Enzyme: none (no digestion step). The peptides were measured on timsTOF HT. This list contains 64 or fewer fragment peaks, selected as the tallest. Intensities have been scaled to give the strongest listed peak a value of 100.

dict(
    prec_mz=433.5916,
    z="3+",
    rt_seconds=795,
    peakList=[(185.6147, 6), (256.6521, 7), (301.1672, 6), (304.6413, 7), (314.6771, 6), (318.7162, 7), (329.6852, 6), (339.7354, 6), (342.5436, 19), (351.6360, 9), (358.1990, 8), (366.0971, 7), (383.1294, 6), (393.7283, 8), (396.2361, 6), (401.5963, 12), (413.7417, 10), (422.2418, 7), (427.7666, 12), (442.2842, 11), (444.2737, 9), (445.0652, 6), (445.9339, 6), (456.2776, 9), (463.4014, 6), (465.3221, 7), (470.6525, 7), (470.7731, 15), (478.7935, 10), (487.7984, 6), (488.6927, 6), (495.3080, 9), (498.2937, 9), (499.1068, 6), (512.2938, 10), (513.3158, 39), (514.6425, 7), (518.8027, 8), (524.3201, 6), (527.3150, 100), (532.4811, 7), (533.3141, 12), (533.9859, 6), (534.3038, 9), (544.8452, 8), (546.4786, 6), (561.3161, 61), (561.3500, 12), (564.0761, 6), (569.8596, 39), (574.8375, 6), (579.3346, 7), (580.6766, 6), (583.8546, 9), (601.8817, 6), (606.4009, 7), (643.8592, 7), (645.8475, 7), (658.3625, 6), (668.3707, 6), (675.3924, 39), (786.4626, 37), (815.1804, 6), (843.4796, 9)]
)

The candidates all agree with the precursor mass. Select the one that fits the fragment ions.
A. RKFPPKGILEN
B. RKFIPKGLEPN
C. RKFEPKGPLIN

Option C, RKFEPKGPLIN.

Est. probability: 99%
Annotated peaks: 329.6852 -> b5^2+ | 393.7283 -> b6^2+ | 422.2418 -> b7^2+ | 456.2776 -> y4 | 470.7731 -> b8^2+ | 518.8027 -> b9-17^2+ | 527.3150 -> b9^2+ | 533.3141 -> a4 | 561.3161 -> b4 | 583.8546 -> b10^2+ | 658.3625 -> b5 | 786.4626 -> b6 | 843.4796 -> b7